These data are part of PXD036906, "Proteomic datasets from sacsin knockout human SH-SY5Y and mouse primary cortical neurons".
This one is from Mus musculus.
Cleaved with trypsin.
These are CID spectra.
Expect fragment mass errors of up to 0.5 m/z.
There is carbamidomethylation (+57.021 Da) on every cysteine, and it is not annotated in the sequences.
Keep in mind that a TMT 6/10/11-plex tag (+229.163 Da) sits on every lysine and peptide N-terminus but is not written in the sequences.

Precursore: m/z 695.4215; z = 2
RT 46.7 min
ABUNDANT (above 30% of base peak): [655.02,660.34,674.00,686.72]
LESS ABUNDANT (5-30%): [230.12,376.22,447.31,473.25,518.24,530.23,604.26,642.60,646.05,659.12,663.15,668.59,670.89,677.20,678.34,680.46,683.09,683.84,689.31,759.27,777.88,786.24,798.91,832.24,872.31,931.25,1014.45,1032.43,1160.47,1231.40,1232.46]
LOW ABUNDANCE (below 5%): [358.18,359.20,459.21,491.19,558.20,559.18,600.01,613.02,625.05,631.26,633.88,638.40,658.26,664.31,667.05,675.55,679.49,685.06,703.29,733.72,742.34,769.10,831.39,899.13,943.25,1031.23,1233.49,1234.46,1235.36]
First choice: QTVEVLDK
Probability: 0.95
Formula: C56[13C]8H110N12[15N]2O19
Monoisotopic mass: 1388.8281 Da
Precursor error: +0.3 ppm
Bonds covered: 7 of 7
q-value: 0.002
Source protein: E3 ubiquitin-protein ligase TRIM8 (Trim8, Q99PJ2)
Protein positions: 249-256
Observed mass: 1388.828 Da
Residues whose order the peaks leave open: none
Interpreted peaks: [(376.22, "y1"), (491.19, "y2"), (604.26, "y3"), (703.29, "y4"), (832.24, "y5"), (1032.43, "y7"), (459.21, "b2"), (558.20, "b3"), (786.24, "b5"), (1014.45, "b7"), (473.25, "y2-18"), (530.23, "a3"), (686.72, "prec-18^2")]